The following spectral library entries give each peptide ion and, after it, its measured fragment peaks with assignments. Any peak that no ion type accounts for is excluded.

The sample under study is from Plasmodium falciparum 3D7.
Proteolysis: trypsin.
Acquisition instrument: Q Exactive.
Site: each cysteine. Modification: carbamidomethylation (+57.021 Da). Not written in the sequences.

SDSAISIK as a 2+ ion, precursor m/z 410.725
129.103 297 y1-H2O, 147.113 293 y1, 175.071 421 a2
185.056 26 b2-H2O, 203.066 458 b2, 242.186 37 y2-H2O
254.149 42 int SAI-H2O, 260.197 129 y2, 272.088 134 b3-H2O
272.161 114 int SAI, 290.098 38 b3, 300.689 39 y6-H2O 2+
343.126 151 b4-H2O, 347.228 442 y3, 359.193 111 int SAIS
456.210 47 b5-H2O, 460.312 424 y4, 531.350 205 y5
600.373 41 y6-H2O, 618.382 999 y6, 733.408 122 y7
Confidence: 0.99

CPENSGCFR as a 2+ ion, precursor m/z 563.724
133.043 249 a1, 175.119 233 y1, 227.101 180 int PE
240.080 134 b2-H2O, 258.090 129 b2, 387.132 361 b3
483.711 625 y8 2+, 539.240 353 y4, 626.270 473 y5
740.312 952 y6, 869.353 999 y7
Confidence: 0.99

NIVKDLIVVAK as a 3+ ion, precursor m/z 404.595
129.102 676 y1-H2O, 130.086 170 y1-NH3, 147.113 289 y1
171.149 144 int VV-CO, 185.165 61 int IV-CO, 199.144 121 int VV
200.139 961 a2, 201.123 62 y2-NH3, 208.647 54 y4 2+
213.160 30 int IV, 218.150 732 y2, 228.135 212 b2
228.171 76 int VK, 229.118 25 int DL, 270.183 26 int VVA
317.218 608 y3, 327.201 75 b3, 342.203 190 int DLI
357.211 21 int KDL, 416.287 999 y4, 434.779 83 y8-NH3 2+
441.271 170 int DLIV, 456.284 31 int IVKD, 470.300 48 int KDLI
497.819 77 b9 2+, 529.372 136 y5, 553.300 77 b5-NH3
570.326 104 b5, 642.454 73 y6, 655.411 64 a6
683.408 359 b6, 757.482 535 y7, 984.644 143 y9
Confidence: 0.99

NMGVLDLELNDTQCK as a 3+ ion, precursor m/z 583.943
129.103 560 y1-H2O, 130.086 122 y1-NH3, 147.113 218 y1
218.096 147 a2, 246.090 316 b2, 303.112 294 b3
307.143 403 y2, 385.209 103 int GVLD, 402.178 151 b4
417.190 124 y3-H2O, 418.177 189 y3-NH3, 435.204 69 y3
536.247 449 y4, 630.292 210 b6, 651.277 583 y5
726.352 159 b7-NH3, 748.290 258 y6-NH3, 765.318 999 y6
861.375 115 y7-NH3, 878.398 568 y7, 1007.444 114 y8
Confidence: 0.99